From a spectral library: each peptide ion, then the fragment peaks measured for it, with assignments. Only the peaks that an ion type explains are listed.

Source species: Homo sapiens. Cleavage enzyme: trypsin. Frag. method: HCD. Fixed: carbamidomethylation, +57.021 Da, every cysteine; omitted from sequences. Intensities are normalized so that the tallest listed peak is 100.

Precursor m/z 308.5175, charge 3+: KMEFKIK
m=120.081 h=43 = imm F
m=129.102 h=100 = y1-H2O
m=130.086 h=23 = y1-NH3
m=147.113 h=36 = y1
m=186.136 h=3 = y3-NH3²⁺
m=242.185 h=8 = y2-H2O
m=243.115 h=19 = b2-NH3
m=259.672 h=1 = y4-NH3²⁺
m=260.144 h=1 = b2
m=260.196 h=33 = y2
m=268.183 h=19 = y4²⁺
m=302.841 h=48 = precursor-NH3³⁺
m=323.698 h=7 = y5-H2O²⁺
m=370.281 h=4 = y3-H2O
m=371.172 h=5 = b3-H2O
m=371.265 h=4 = y3-NH3
m=372.158 h=30 = b3-NH3
m=387.202 h=3 = int(EFK-H2O)
m=388.291 h=17 = y3
m=389.184 h=4 = b3
m=389.254 h=7 = int(FKI)
m=389.713 h=4 = y6-NH3²⁺
m=398.224 h=15 = y6²⁺
m=405.211 h=4 = int(EFK)
m=408.158 h=4 = int(MEF)
m=518.298 h=7 = int(EFKI)
m=519.228 h=8 = b4-NH3
m=535.359 h=30 = y4
m=536.252 h=4 = b4
m=646.393 h=8 = y5-H2O
m=664.402 h=29 = y5
Match probability: 0.99

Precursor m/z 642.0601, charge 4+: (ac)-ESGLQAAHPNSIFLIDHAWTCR
m=102.055 h=25 = imm E
m=110.071 h=62 = imm H
m=120.080 h=74 = imm F
m=144.065 h=47 = a1
m=175.119 h=16 = y1
m=231.098 h=22 = a2
m=241.082 h=15 = b2-H2O
m=259.093 h=14 = b2
m=280.141 h=19 = int(AAH)
m=298.105 h=16 = b3-H2O
m=299.138 h=16 = int(PNS)
m=316.116 h=16 = b3
m=415.691 h=22 = y6²⁺
m=436.197 h=10 = y3
m=529.753 h=8 = y8²⁺
m=622.286 h=30 = y4
m=659.813 h=9 = y10²⁺
m=693.316 h=41 = y5
m=713.032 h=31 = y18³⁺
m=798.740 h=10 = y21³⁺
m=799.081 h=21 = y21³⁺+i
m=830.372 h=38 = y6
m=856.925 h=11 = y14-NH3²⁺
m=865.424 h=100 = y14²⁺
Match probability: 0.99

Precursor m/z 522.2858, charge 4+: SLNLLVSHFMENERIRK
m=110.072 h=7 = imm H
m=120.081 h=5 = imm F
m=129.102 h=4 = y1-H2O
m=147.113 h=3 = y1
m=173.128 h=100 = a2
m=183.113 h=6 = b2-H2O
m=199.180 h=7 = int(LL-CO)
m=200.139 h=33 = y3-NH3²⁺
m=201.123 h=18 = b2
m=225.098 h=5 = int(SH)
m=227.175 h=6 = int(LL)
m=228.134 h=22 = int(LN)
m=315.167 h=5 = b3
m=341.218 h=18 = int(LNL)
m=453.902 h=9 = y10³⁺
m=482.913 h=9 = y11³⁺
m=515.936 h=12 = y12³⁺
m=553.630 h=13 = y13³⁺
m=553.964 h=15 = y13³⁺+i
m=572.399 h=3 = y4
m=591.325 h=7 = y14³⁺
m=591.659 h=8 = y14³⁺+i
m=603.312 h=2 = y9-NH3²⁺
m=611.821 h=14 = y9²⁺
m=629.339 h=8 = y15³⁺
m=680.349 h=11 = y10²⁺
m=714.856 h=4 = y11-H2O²⁺
m=715.356 h=6 = y11-NH3²⁺
m=723.866 h=51 = y11²⁺
m=764.397 h=2 = y12-H2O²⁺
m=764.887 h=6 = y12-NH3²⁺
m=773.400 h=46 = y12²⁺
m=821.429 h=4 = y13-NH3²⁺
m=829.942 h=33 = y13²⁺
m=1205.614 h=2 = y9-NH3
Match probability: 0.99